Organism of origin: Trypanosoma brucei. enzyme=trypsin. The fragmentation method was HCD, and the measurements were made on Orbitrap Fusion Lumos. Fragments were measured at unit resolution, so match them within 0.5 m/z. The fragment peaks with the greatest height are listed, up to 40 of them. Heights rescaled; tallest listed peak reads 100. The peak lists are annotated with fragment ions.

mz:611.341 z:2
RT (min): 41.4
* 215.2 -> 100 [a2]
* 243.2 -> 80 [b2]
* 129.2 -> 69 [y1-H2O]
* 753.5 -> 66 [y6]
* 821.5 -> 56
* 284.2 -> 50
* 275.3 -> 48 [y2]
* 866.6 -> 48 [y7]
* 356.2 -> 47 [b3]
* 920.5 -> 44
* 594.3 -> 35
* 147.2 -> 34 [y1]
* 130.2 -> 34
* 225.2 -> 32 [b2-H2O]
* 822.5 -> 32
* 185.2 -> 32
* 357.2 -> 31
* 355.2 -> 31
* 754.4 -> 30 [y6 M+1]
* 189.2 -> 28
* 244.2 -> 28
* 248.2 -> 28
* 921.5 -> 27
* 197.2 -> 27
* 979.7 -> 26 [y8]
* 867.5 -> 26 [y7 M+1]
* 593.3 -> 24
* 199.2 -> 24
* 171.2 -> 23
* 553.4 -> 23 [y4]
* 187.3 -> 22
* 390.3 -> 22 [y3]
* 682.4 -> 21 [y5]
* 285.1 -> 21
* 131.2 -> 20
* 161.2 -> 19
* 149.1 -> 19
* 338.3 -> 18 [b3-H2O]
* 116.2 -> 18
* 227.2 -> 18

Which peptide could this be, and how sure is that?
ELLLAEYDKK
Chance of being right: 99%
Close rivals: -

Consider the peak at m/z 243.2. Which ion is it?
Peak at m/z 243.2, assigned b2: the first 2 residues (EL), charge 1+.

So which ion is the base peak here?
m/z 215.2 is a2: the first 2 residues (EL), charge 1+, minus CO.